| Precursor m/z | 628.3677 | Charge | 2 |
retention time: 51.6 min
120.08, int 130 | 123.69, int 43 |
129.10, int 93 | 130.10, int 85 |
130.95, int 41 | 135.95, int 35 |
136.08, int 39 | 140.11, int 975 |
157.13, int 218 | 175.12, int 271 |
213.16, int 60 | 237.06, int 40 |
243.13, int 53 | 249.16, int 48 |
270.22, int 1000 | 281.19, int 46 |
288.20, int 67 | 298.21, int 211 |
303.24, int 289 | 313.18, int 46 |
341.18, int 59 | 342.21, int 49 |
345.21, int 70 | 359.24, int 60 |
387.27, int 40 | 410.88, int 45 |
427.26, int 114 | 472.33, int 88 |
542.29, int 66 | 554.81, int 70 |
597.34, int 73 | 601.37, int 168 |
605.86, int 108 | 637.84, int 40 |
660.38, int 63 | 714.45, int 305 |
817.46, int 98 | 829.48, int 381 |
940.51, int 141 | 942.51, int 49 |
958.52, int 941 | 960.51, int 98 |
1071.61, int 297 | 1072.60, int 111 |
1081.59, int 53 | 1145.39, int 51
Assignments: 175.12 is y1 +R | 359.24 is y2 +K(prop) | 472.33 is y3 +L | 601.37 is y4 +E | 714.45 is y5 +L | 829.48 is y6 +D | 958.52 is y7 +E | 1071.61 is y8 +L | 298.21 is b2 +K(prop)L | 427.26 is b3 +E | 542.29 is b4 +D | 940.51 is y7-H2O | 281.19 is b2-NH3 | 157.13 is a1 | 270.22 is a2 | 243.13 is int LE
Plausible peptides:
* K(prop)LEDLELK(prop)R (0.85)
Modified residues: propionylation on K1 and propionylation on K8
Molecular formula: C56H98N14O18
Calculated monoisotopic mass: 1254.7184 Da
Precursor mass error: +2.0 ppm
Intensity explained: 59%
Cleavages seen: 8 of 8
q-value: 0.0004
Order taken from the database: none

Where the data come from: The sample was prepared from Homo sapiens. The sample: run type: blank. enzyme=trypsin. The instrument in this experiment was Q Exactive HF; ions were fragmented by HCD.